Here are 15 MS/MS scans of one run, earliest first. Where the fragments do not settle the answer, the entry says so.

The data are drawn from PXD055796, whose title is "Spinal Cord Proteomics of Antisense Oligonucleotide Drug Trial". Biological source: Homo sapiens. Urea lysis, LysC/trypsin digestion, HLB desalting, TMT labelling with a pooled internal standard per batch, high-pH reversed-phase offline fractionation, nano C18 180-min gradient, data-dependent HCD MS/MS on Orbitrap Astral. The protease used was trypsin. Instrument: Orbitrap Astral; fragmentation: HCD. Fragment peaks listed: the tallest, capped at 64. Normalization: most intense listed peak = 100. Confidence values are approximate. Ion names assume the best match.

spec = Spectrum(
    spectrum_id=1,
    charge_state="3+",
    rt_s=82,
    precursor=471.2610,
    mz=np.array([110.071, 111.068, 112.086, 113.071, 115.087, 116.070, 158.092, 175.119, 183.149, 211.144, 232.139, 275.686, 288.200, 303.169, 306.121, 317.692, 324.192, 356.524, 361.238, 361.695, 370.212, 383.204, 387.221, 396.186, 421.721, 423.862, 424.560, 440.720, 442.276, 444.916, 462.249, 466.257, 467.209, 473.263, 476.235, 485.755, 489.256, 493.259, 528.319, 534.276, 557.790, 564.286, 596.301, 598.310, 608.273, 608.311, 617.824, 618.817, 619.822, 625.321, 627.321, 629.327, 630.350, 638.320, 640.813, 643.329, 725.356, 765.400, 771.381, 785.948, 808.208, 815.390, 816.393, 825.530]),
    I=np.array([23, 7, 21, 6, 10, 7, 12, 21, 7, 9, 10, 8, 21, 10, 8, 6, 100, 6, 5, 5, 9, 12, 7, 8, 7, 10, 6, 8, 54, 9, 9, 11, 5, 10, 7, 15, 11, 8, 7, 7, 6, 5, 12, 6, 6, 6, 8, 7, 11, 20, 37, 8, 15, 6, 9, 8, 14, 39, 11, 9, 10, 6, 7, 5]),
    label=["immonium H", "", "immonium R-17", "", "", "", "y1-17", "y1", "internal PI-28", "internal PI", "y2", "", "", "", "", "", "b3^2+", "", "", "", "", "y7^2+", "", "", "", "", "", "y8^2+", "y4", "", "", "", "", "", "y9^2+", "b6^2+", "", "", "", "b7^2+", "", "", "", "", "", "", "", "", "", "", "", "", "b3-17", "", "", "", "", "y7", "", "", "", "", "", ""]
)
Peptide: [+304.2071]-RADHGEPIGR, 99%
Taxon: Homo sapiens

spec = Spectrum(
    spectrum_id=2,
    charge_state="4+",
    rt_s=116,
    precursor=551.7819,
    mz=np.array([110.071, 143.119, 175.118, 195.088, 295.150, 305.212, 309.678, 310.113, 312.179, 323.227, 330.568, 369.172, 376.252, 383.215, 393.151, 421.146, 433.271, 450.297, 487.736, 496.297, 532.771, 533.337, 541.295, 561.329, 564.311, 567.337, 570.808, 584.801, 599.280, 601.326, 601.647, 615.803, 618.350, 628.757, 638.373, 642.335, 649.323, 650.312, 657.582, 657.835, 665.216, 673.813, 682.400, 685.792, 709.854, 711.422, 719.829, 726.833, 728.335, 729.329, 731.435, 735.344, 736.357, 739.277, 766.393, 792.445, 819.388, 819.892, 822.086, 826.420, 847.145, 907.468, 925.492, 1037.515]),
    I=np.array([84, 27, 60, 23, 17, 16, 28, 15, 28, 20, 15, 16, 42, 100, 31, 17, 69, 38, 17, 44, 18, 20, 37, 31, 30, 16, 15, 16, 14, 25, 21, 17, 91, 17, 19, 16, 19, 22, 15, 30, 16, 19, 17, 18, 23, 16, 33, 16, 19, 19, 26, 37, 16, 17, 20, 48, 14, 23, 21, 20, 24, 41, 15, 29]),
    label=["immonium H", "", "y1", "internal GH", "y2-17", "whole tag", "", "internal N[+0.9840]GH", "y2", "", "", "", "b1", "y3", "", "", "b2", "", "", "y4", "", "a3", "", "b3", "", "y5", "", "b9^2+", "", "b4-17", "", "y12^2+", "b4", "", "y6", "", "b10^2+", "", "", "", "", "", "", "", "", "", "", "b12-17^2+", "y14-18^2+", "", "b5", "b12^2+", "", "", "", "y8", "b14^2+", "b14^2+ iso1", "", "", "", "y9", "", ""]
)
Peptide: [+304.2071]-AGQGLQN[+0.9840]GHEDGPAALAHR, 95%
Taxon: Homo sapiens

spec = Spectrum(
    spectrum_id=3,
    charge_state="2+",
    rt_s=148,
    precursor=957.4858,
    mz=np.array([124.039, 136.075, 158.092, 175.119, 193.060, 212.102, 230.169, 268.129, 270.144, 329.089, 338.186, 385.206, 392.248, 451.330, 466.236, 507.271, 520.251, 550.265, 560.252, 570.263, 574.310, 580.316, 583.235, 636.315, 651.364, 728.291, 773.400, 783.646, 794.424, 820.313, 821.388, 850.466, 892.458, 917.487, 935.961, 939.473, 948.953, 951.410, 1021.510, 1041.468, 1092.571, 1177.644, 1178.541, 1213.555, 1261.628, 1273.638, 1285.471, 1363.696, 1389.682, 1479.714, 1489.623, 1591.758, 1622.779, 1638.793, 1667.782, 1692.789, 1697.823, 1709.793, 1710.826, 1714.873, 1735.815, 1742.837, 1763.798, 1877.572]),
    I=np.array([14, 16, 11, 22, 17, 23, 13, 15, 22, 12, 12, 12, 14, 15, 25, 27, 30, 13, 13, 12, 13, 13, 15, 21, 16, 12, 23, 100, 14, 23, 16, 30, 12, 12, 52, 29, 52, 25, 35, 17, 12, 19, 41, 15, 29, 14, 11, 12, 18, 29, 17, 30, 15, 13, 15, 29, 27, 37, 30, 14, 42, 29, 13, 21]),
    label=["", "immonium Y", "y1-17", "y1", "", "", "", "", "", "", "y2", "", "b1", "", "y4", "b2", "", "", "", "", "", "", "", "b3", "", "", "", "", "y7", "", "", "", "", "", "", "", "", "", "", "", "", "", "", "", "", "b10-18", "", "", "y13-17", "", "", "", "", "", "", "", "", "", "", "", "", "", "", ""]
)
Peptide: [+304.2071]-SDEGQ[+0.9840]LSPATRGAYR isolated at M+1, 60%; alternatively [+304.2071]-SDEGQLSPATRGAYR isolated at M+2, 30%
Taxon: Homo sapiens

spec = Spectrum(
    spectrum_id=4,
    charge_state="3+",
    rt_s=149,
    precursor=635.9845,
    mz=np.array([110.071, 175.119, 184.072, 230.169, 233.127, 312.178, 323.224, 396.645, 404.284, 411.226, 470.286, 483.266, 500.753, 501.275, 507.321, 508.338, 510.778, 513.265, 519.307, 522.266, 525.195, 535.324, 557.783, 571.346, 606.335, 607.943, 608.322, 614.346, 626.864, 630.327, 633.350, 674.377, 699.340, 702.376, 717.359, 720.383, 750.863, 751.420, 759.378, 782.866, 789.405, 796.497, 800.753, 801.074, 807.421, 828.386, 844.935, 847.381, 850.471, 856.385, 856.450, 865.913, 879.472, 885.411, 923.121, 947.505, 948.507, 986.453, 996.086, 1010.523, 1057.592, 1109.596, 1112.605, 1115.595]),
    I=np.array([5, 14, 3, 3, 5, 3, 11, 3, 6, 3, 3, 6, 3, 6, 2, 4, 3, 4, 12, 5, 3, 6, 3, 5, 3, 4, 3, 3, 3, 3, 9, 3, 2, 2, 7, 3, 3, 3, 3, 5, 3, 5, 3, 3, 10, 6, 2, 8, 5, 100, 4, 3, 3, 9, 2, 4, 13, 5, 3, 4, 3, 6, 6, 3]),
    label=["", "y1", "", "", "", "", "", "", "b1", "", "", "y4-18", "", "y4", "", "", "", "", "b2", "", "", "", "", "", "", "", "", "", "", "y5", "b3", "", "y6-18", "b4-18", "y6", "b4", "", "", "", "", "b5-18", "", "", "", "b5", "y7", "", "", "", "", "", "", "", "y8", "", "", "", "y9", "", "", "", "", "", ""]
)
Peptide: [+304.2071]-VDNSSLTGE[-18.0106]SEPQTR, 60%; alternatively [+304.2071]-VDNSSLTGES[-18.0106]EPQTR, 20%

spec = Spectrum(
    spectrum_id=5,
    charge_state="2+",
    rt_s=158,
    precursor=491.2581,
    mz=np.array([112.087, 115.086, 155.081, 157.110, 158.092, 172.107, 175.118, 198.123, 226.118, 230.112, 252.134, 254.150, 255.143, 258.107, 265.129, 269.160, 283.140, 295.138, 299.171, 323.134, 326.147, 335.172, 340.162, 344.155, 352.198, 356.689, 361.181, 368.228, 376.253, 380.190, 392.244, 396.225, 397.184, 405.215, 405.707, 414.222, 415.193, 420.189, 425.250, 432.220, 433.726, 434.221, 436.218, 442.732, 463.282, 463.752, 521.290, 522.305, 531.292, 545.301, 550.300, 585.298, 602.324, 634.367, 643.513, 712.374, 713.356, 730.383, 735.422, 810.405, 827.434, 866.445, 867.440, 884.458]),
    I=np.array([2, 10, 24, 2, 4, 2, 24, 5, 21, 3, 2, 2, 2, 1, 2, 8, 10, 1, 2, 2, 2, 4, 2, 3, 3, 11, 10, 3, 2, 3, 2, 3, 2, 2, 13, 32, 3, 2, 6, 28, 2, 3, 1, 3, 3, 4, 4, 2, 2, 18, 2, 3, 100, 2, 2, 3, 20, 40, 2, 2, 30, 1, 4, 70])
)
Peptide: no confident match

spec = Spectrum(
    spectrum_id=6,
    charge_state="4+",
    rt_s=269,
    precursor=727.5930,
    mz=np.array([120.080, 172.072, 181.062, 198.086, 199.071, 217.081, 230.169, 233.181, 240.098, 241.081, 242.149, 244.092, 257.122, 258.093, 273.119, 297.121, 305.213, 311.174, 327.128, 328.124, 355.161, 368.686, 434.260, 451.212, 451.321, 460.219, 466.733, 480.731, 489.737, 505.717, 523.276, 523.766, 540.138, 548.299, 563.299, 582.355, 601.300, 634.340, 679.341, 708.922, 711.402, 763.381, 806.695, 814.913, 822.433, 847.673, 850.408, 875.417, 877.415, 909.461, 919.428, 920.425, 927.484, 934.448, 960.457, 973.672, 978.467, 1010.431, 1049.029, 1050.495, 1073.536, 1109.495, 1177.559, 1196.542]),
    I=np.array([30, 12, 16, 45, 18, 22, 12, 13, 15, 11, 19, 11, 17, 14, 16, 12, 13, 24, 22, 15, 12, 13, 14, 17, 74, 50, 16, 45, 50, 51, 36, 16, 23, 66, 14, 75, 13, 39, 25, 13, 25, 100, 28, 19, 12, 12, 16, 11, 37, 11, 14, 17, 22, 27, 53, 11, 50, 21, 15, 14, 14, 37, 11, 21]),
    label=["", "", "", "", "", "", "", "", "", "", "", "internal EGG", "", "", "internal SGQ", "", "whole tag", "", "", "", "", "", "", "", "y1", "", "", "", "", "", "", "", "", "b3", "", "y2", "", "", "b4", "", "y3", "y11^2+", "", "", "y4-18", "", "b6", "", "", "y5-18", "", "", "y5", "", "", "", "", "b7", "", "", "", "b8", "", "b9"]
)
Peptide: [+304.2071]-AGDMGNC[+57.0215]VSGQQQEGGVSEEMK[+304.2071] isolated at M+1, 99%
Taxon: Homo sapiens

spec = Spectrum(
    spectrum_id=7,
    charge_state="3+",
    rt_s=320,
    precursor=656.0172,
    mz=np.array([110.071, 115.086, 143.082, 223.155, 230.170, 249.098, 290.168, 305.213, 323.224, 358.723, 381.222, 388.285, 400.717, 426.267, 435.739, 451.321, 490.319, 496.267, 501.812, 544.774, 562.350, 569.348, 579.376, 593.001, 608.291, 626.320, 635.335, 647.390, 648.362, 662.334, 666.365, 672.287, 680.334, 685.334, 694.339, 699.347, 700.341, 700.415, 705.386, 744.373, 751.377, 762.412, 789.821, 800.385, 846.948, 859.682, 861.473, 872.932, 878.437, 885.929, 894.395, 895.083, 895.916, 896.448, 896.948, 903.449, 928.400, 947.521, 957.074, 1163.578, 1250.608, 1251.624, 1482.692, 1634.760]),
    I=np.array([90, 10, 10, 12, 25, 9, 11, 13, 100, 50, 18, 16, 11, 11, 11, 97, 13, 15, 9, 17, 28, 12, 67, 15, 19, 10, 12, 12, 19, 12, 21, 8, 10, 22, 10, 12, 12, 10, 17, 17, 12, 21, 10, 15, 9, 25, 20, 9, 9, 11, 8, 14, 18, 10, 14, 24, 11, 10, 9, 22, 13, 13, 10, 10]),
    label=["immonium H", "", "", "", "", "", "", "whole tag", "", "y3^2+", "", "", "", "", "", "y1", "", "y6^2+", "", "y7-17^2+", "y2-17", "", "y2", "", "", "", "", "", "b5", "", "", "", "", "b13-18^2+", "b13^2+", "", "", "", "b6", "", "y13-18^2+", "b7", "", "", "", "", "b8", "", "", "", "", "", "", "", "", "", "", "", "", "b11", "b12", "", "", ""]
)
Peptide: [+304.2071]-AASGGGGVNMGSHQK[+304.2071], 99%
Taxon: Homo sapiens

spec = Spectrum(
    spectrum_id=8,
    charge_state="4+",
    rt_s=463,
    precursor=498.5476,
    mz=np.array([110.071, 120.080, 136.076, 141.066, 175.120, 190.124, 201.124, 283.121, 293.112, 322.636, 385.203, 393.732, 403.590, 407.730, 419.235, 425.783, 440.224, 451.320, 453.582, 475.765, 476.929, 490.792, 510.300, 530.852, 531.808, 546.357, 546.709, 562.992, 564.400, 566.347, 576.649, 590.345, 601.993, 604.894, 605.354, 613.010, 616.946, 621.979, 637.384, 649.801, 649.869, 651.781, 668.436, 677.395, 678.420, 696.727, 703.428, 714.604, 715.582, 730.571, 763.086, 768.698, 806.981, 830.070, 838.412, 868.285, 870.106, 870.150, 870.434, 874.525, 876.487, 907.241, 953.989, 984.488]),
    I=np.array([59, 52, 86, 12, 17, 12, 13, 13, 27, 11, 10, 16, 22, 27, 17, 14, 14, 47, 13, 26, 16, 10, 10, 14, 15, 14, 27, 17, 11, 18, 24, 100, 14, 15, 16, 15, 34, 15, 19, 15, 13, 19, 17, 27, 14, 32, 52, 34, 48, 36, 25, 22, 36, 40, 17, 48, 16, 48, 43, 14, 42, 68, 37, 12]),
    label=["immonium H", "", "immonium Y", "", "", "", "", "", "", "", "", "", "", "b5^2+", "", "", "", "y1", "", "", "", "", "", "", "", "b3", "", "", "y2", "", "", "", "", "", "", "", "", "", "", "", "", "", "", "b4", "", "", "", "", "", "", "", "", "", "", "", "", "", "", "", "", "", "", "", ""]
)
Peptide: [+304.2071]-LAGMHYLHVTLK[+304.2071], 40%

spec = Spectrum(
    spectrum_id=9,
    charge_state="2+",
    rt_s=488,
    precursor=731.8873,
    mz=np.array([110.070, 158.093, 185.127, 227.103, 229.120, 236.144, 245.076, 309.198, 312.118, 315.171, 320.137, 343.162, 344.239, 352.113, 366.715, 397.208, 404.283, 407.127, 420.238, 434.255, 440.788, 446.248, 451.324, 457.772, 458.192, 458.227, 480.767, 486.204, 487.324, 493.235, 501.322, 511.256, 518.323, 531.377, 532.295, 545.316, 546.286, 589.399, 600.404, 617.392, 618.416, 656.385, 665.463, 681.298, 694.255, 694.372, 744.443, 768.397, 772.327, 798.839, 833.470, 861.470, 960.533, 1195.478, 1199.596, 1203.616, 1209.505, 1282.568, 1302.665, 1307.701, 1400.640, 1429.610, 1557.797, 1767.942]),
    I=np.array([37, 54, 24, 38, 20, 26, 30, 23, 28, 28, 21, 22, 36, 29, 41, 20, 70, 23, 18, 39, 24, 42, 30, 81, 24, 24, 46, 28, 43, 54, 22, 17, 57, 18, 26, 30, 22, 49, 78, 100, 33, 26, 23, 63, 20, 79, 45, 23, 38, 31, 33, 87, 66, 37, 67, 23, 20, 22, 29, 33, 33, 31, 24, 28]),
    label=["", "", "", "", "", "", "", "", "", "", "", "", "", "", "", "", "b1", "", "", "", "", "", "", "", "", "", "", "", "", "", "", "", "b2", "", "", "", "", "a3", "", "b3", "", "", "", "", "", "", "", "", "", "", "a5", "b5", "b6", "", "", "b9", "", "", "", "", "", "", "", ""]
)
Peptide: [+304.2071]-VNVDEVGGEALG, 99%
Taxon: Homo sapiens

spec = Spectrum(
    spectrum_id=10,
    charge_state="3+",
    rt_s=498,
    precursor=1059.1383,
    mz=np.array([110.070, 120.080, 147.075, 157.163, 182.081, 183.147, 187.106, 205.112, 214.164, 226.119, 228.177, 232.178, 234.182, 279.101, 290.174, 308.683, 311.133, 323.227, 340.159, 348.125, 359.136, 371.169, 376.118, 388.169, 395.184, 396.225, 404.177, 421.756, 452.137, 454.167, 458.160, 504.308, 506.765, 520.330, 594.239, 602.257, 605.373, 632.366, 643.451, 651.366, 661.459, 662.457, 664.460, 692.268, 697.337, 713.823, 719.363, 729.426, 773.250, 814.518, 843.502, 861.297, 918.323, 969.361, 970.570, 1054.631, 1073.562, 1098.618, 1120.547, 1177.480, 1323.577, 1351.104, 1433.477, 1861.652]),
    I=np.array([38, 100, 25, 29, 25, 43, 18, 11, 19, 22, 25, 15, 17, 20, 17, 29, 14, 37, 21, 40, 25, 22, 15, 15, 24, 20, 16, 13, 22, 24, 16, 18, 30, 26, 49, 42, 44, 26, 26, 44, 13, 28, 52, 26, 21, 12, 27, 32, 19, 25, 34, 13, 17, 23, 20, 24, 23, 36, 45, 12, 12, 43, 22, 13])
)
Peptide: no peptide assigned

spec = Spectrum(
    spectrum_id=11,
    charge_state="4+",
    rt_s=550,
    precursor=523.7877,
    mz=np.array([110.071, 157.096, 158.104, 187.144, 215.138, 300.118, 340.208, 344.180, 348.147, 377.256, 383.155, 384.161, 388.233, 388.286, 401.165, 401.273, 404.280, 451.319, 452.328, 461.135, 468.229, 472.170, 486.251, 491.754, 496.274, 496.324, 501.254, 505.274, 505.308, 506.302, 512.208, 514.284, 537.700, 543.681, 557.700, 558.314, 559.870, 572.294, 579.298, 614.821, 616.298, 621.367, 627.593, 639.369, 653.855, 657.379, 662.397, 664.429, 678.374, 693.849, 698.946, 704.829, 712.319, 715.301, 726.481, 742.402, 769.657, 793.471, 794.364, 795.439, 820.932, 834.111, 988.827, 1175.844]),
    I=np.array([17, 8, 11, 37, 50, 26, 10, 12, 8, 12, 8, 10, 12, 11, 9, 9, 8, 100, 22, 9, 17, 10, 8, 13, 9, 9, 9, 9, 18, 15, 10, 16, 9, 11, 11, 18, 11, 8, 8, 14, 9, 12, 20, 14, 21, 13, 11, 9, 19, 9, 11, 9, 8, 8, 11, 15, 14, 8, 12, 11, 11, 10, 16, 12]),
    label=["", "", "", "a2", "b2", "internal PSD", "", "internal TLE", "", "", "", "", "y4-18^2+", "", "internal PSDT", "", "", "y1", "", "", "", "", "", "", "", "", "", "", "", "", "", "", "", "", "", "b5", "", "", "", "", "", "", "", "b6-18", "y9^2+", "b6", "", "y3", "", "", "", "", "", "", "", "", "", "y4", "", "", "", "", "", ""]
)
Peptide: TITLEVEPSDTIENVK[+304.2071], 90%

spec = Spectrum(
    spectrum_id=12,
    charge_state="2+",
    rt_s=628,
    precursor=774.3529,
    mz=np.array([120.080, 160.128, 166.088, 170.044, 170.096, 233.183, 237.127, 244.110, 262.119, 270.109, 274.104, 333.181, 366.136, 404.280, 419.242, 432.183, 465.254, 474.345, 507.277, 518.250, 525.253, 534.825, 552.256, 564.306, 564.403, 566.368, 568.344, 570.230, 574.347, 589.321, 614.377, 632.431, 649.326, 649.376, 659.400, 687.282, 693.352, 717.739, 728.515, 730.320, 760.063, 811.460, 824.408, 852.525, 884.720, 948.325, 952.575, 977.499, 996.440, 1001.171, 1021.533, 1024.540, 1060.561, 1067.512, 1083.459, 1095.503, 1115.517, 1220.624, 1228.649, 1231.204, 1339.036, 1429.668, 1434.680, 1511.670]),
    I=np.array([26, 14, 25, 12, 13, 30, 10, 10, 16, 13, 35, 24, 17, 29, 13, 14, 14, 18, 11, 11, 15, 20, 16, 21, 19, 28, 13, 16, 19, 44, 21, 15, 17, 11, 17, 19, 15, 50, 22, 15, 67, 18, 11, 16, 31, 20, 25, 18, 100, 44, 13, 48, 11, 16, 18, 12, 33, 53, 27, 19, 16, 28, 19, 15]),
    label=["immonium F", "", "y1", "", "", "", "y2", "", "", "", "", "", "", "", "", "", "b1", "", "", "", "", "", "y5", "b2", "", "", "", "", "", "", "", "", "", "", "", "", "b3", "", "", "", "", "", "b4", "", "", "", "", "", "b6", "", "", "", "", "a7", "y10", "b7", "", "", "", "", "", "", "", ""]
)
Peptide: [+304.2071]-C[+57.0215]VEMGDVESAF, 99%
Taxon: Homo sapiens

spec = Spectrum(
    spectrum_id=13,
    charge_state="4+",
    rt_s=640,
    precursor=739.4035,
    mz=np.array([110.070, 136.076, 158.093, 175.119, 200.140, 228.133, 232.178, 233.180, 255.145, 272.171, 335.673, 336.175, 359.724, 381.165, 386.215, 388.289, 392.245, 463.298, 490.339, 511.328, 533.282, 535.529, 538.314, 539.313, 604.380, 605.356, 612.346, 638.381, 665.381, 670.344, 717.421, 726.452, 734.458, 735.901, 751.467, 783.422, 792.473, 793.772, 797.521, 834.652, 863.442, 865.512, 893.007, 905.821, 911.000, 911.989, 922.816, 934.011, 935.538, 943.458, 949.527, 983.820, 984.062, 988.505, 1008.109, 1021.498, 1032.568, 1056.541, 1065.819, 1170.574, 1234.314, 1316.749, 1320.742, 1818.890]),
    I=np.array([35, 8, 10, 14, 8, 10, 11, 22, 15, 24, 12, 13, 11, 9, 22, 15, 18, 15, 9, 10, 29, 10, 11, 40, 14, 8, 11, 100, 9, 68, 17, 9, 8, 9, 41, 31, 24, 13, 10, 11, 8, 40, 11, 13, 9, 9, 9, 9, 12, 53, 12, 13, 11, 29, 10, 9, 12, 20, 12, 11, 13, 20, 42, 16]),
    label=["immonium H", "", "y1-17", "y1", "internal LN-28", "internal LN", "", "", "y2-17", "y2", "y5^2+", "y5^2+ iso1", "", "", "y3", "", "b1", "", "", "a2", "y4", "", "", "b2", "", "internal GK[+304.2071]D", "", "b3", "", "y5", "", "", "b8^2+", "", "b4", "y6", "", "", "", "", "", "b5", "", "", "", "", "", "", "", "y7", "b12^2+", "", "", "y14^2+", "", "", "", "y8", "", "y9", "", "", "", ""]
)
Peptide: [+304.2071]-SFVLNLGK[+304.2071]DSNNLC[+57.0215]LHFNPR isolated at M+1, 99%
Taxon: Homo sapiens

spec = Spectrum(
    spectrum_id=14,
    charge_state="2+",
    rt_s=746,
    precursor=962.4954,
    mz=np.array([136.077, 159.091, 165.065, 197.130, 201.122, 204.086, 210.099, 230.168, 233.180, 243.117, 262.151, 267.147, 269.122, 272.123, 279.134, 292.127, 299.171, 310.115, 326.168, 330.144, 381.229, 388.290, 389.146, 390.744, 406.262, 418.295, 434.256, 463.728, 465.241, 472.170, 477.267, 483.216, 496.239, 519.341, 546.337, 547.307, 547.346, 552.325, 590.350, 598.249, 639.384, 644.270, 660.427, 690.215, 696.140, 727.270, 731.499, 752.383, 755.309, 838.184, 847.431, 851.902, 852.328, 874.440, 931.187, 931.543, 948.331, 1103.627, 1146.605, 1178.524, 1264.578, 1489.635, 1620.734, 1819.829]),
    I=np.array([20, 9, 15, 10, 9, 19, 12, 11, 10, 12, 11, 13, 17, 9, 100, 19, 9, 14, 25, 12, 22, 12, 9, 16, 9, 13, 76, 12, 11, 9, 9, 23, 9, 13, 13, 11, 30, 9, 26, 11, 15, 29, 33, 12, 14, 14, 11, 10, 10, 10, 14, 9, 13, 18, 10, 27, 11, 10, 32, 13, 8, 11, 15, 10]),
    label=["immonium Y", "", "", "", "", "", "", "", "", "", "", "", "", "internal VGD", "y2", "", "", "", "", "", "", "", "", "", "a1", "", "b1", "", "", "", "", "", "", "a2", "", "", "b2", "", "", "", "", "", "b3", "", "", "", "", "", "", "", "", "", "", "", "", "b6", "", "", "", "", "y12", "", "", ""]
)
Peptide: [+304.2071]-EILVGDVGQTVDDPY, 45%

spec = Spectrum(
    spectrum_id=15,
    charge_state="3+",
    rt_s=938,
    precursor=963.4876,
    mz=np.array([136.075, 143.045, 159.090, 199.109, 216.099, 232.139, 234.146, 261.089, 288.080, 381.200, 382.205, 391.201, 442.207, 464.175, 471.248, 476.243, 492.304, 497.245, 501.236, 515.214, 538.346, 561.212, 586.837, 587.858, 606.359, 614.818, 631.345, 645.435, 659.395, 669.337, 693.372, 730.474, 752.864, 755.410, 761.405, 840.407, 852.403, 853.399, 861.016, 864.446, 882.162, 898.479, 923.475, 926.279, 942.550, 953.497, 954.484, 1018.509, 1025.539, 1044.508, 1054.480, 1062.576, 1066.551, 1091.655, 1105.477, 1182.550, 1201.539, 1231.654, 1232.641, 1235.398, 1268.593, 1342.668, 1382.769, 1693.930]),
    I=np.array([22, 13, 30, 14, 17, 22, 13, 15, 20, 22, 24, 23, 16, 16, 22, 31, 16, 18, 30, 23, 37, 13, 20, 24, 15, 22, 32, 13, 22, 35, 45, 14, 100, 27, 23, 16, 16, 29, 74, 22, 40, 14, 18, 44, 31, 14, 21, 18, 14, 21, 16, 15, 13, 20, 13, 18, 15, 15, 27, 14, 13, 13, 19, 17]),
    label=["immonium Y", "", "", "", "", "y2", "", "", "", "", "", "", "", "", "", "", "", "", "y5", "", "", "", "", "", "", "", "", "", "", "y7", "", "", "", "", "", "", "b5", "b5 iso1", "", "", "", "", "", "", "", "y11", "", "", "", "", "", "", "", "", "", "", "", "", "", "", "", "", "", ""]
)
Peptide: [+304.2071]-GC[+57.0215]GLC[+57.0215]VLYNYLFVAGGVAPAGPDGR isolated at M+1, 45%